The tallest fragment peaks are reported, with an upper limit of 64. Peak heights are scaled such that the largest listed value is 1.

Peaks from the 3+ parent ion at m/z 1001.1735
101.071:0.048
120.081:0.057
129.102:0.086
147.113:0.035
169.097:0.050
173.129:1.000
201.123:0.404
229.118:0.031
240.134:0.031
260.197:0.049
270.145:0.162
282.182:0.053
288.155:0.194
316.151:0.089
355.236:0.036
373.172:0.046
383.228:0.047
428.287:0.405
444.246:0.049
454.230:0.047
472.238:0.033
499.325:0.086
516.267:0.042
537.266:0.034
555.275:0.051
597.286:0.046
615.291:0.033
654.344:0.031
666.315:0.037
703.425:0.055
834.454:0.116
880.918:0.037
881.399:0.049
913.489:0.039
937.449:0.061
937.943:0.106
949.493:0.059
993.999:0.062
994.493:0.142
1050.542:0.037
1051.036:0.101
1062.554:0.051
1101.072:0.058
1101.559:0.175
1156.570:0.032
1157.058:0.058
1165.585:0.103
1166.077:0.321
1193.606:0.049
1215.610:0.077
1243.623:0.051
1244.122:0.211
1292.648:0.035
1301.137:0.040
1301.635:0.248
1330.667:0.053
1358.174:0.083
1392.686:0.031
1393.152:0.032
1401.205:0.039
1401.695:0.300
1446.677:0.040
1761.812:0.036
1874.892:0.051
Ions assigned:
147.113 → y1
260.197 → y2
428.287 → y4
499.325 → y5
703.425 → y7
834.454 → y8
949.493 → y9
1062.554 → y10
1193.606 → y11
1330.667 → y12
880.918 → y16^2+
937.449 → y17^2+
993.999 → y18^2+
1050.542 → y19^2+
1101.072 → y20^2+
1165.585 → y21^2+
1243.623 → y23^2+
1301.137 → y24^2+
1401.205 → y26^2+
201.123 → b2
288.155 → b3
516.267 → b5
129.102 → y1-18
1156.570 → y21-18^2+
1157.058 → y21-17^2+
1392.686 → y26-17^2+
270.145 → b3-18
383.228 → b4-18
555.275 → b6-18
654.344 → b7-18
173.129 → a2
169.097 → int(AP)
229.118 → int(LD)
240.134 → int(APA)
282.182 → int(PAL)
316.151 → int(SLD)
373.172 → int(SLDG)
120.081 → immonium F
937.943 → y17^2+ iso1
994.493 → y18^2+ iso1
Leading candidate: TVSLDGVETLILDEADHMLDMGFAPALK [0.99]
Mods: none
Intensity explained: 66%
Backbone bonds with an ion: 20 of 27
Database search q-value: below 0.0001
Order not fixed by the main ion series: T1-V2, G6-V7, D13-D16, G22-F23, P25-A26

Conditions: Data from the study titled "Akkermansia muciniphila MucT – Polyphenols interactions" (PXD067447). Taxon: Akkermansia muciniphila ATCC BAA-835. The sample: strain: MucT (ATCC BAA-835); material: cells; medium: basal medium; treatment: vehicle control; time: 12 h. The protein sample was treated with trypsin for digestion. These are HCD spectra acquired on Orbitrap Exploris 480.